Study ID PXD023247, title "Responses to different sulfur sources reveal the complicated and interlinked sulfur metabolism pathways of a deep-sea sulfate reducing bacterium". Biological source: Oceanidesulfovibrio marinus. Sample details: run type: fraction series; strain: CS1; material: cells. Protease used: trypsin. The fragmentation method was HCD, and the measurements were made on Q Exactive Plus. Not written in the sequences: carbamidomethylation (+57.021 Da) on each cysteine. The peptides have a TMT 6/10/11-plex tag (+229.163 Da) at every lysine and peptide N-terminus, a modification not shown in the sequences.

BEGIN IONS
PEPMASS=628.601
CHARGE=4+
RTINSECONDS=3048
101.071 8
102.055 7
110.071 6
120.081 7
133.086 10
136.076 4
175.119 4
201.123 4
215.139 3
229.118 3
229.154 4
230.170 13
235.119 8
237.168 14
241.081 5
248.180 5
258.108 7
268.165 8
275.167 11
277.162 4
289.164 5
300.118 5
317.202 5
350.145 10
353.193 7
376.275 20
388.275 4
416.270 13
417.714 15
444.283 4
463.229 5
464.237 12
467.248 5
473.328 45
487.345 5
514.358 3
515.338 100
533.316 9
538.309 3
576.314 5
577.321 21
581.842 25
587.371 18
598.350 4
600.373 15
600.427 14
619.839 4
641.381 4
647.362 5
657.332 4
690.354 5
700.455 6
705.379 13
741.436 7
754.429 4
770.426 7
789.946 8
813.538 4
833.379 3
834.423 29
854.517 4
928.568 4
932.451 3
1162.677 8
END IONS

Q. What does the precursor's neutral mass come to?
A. From (m/z − 1.00728) × 4 we get 2510.375 Da.

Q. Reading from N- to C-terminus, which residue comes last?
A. Lysine, written K.

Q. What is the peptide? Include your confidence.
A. M[Oxidation]SLQEVATLMPHDLINPK
Match probability: 0.99

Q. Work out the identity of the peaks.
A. imm. Q (101.071) | imm. E (102.055) | imm. H (110.071) | cleaved tag (230.170) | y2^2 (237.168) | internal PHD (350.145) | y1 (376.275) | internal PHDL (463.229) | b2 (464.237) | y2 (473.328) | y7^2 (533.316) | internal PHDLI (576.314) | b3 (577.321) | y8^2 (581.842) | y3 (587.371) | b4-64 (641.381) | y9^2 (647.362) | internal PHDLIN (690.354) | y4 (700.455) | b4 (705.379) | y11^2 (754.429) | b5-64 (770.426) | y12^2 (789.946) | y5 (813.538) | b5 (834.423) | y6 (928.568) | y8 (1162.677)